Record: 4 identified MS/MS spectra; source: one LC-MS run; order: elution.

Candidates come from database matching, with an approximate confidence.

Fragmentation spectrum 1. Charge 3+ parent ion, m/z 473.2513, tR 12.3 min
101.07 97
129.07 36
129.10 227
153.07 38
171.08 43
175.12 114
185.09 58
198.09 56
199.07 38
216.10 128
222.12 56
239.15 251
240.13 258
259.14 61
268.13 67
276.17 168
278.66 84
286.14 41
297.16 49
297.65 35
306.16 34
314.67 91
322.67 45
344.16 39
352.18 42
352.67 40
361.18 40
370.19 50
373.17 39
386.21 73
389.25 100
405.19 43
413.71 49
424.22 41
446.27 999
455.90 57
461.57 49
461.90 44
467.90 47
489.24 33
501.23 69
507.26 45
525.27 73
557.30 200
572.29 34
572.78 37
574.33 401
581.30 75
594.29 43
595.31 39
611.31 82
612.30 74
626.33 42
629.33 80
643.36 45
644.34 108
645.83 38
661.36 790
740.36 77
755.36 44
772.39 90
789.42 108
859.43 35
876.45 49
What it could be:
* QKPSTSQSQGLTR | almost certain
Monoisotopic mass: 1416.7321 Da; Precursor error: -0.0 ppm; Matched intensity: 81%; Cleavages seen: 9 of 12
Interpreted peaks: 175.12 [y1+]; 276.17 [y2+]; 389.25 [y3+]; 446.27 [y4+]; 574.33 [y5+]; 661.36 [y6+]; 789.42 [y7+]; 876.45 [y8+]; 581.30 [y11++]; 629.33 [b6+]; 259.14 [y2-NH3+]; 557.30 [y5-NH3+]; 278.66 [y5-H2O++]; 643.36 [y6-H2O+]; 644.34 [y6-NH3+]; 322.67 [y6-NH3++]; 772.39 [y7-NH3+]; 386.21 [y7-H2O++]; 859.43 [y8-NH3+]; 572.29 [y11-H2O++]; 572.78 [y11-NH3++]; 239.15 [b2-H2O+]; 240.13 [b2-NH3+]; 424.22 [b4-NH3+]; 525.27 [b5-NH3+]; 611.31 [b6-H2O+]; 612.30 [b6-NH3+]; 306.16 [b6-H2O++]; 740.36 [b7-NH3+]; 370.19 [b7-H2O++]; 413.71 [b8-H2O++]; 101.07 [a1+]; 185.09 [internal PS]; 198.09 [internal SQ-H2O]; 216.10 [internal SQ]; 268.13 [internal PST-H2O]; 286.14 [internal PST]; 344.16 [internal QSQ]; 373.17 [internal PSTS]; 501.23 [internal PSTSQ]

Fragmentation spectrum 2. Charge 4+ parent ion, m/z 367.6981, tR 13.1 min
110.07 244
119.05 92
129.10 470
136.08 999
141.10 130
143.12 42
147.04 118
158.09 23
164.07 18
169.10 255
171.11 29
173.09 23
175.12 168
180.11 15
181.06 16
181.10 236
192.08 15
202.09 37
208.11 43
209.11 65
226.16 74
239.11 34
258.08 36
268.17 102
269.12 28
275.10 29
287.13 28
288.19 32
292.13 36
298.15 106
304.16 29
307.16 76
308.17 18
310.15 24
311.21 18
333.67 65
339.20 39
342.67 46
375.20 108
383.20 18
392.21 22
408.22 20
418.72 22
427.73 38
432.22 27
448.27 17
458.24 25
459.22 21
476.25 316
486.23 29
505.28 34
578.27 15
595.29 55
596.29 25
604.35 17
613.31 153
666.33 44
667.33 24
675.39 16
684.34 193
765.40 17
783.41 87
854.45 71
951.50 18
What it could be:
* YQPKPAVAHTAER | almost certain
Monoisotopic mass: 1466.7630 Da; Precursor error: +0.2 ppm; Matched intensity: 74%; Cleavages seen: 10 of 12
Interpreted peaks: 175.12 [y1+]; 304.16 [y2+]; 375.20 [y3+]; 476.25 [y4+]; 613.31 [y5+]; 307.16 [y5++]; 684.34 [y6+]; 342.67 [y6++]; 783.41 [y7+]; 392.21 [y7++]; 854.45 [y8+]; 427.73 [y8++]; 951.50 [y9+]; 292.13 [b2+]; 158.09 [y1-NH3+]; 287.13 [y2-NH3+]; 458.24 [y4-H2O+]; 459.22 [y4-NH3+]; 595.29 [y5-H2O+]; 298.15 [y5-H2O++]; 666.33 [y6-H2O+]; 333.67 [y6-H2O++]; 765.40 [y7-H2O+]; 383.20 [y7-H2O++]; 418.72 [y8-H2O++]; 275.10 [b2-NH3+]; 141.10 [internal PA-CO]; 143.12 [internal AV-CO]; 169.10 [internal PA]; 171.11 [internal AV]; 173.09 [internal TA]; 209.11 [internal AH]; 226.16 [internal PK]; 239.11 [internal HT]; 268.17 [internal PAV]; 308.17 [internal VAH]; 310.15 [internal AHT]; 339.20 [internal PAVA]; 110.07 [imm(H)]; 136.08 [imm(Y)]

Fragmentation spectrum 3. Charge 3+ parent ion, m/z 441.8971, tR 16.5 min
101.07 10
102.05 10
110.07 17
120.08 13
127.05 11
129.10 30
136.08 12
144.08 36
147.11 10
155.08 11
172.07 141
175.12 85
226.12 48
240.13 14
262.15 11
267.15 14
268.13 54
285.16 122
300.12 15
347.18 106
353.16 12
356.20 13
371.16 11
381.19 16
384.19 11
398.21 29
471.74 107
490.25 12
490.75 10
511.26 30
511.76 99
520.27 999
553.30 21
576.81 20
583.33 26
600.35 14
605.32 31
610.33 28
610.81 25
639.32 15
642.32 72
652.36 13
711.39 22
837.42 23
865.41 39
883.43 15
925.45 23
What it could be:
* NGLPGSRPGSPER | almost certain
Monoisotopic mass: 1322.6691 Da; Precursor error: +0.3 ppm; Matched intensity: 80%; Cleavages seen: 6 of 12
Interpreted peaks: 175.12 [y1+]; 642.32 [y6+]; 471.74 [y9++]; 520.27 [y10++]; 347.18 [y10+++]; 576.81 [y11++]; 605.32 [y12++]; 172.07 [b2+]; 285.16 [b3+]; 384.19 [y3-NH3+]; 925.45 [y9-NH3+]; 511.26 [y10-H2O++]; 511.76 [y10-NH3++]; 267.15 [b3-H2O+]; 268.13 [b3-NH3+]; 144.08 [a2+]; 155.08 [internal PG]; 371.16 [internal GSPE]; 398.21 [internal PGSR]; 102.05 [imm(E)]

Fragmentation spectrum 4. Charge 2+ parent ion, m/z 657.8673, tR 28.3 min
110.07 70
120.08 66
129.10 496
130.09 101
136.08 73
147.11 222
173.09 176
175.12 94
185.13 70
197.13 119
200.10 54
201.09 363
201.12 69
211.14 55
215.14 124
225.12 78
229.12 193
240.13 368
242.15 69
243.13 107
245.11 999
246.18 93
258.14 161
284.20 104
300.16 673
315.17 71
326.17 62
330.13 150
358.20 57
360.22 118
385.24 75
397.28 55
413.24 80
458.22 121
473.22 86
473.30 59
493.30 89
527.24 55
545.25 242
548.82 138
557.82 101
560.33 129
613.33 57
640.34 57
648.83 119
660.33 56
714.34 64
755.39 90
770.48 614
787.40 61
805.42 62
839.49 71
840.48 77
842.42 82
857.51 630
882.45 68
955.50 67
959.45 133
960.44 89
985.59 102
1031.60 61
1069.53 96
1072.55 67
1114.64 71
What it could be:
* AEEKSPISINVK | almost certain
Monoisotopic mass: 1313.7191 Da; Precursor error: +0.7 ppm; Matched intensity: 56%; Cleavages seen: 9 of 11
Interpreted peaks: 147.11 [y1+]; 246.18 [y2+]; 360.22 [y3+]; 473.30 [y4+]; 560.33 [y5+]; 770.48 [y7+]; 857.51 [y8+]; 985.59 [y9+]; 493.30 [y9++]; 1114.64 [y10+]; 557.82 [y10++]; 201.09 [b2+]; 330.13 [b3+]; 458.22 [b4+]; 545.25 [b5+]; 755.39 [b7+]; 842.42 [b8+]; 955.50 [b9+]; 1069.53 [b10+]; 129.10 [y1-H2O+]; 130.09 [y1-NH3+]; 839.49 [y8-H2O+]; 840.48 [y8-NH3+]; 548.82 [y10-H2O++]; 613.33 [y11-H2O++]; 527.24 [b5-H2O+]; 173.09 [a2+]; 201.12 [internal IS]; 211.14 [internal PI]; 240.13 [internal EK-H2O]; 258.14 [internal EK]; 315.17 [internal SIN]

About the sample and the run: Recorded for this sample: run type: standard. MS/MS fragmentation: HCD. Origin: chemical peptide synthesis.